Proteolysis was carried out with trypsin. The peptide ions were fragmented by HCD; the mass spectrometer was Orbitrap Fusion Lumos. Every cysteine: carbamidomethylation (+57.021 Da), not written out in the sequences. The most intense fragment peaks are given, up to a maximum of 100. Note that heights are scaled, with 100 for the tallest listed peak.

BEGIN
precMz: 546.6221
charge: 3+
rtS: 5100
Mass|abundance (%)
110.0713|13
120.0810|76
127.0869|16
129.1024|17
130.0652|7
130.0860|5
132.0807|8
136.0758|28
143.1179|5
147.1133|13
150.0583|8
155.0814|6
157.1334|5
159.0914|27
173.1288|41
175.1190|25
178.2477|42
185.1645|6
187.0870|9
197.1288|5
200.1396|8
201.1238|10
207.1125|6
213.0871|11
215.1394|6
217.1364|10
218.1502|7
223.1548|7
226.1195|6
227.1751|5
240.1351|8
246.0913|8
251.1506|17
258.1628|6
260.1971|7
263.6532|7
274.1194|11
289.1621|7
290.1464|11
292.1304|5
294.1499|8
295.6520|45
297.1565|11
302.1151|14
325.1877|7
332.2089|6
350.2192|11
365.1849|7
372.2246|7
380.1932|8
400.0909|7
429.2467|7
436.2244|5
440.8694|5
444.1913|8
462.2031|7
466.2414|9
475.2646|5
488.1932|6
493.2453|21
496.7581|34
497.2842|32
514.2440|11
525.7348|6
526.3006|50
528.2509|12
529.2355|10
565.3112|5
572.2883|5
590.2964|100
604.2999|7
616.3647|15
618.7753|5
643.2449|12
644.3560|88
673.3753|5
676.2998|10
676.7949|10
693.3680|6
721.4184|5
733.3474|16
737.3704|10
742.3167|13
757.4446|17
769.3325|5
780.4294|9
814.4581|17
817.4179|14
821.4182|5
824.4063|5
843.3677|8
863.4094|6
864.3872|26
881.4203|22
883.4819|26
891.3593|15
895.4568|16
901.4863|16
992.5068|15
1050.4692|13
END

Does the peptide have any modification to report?
Yes. To report: oxidation on M14.

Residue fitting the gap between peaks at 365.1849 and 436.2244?
Here the gap is 71.0395, a match for alanine (A) with its residue mass of 71.0371.

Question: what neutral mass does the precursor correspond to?
Applying (m/z − 1.00728) × 3 yields 1636.844 Da.

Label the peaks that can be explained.
147.1133 (y1); 294.1499 (y2); 365.1849 (y3); 436.2244 (y4); 493.2453 (y5); 590.2964 (y6); 295.6520 (y6^2+); 737.3704 (y7); 824.4063 (y8); 881.4203 (y9); 251.1506 (b2); 350.2192 (b3); 497.2842 (b4); 644.3560 (b5); 757.4446 (b6); 814.4581 (b7); 901.4863 (b8); 129.1024 (y1-H2O); 130.0860 (y1-NH3); 372.2246 (y4-CH4SO); 429.2467 (y5-CH4SO); 526.3006 (y6-CH4SO); 263.6532 (y6-CH4SO^2+); 817.4179 (y9-CH4SO); 863.4094 (y9-H2O); 864.3872 (y9-NH3); 332.2089 (b3-H2O); 883.4819 (b8-H2O); 223.1548 (a2); 616.3647 (a5); 127.0869 (internal PG-CO); 155.0814 (internal PG); 226.1195 (internal PGA); 274.1194 (internal GSF-H2O); 292.1304 (internal GSF); 297.1565 (internal PGAA); 444.1913 (internal PGAAM(ox)); 110.0713 (Imm-H); 120.0810 (Imm-F)

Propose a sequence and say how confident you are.
HLVFFIGSFPGAAM(ox)K - 0.99

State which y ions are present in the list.
y1, y2, y3, y4, y5, y6, y7, y8 and y9.

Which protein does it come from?
Cobalamin B12-binding protein (Moth_1447, Q2RII2), residues 13 to 27.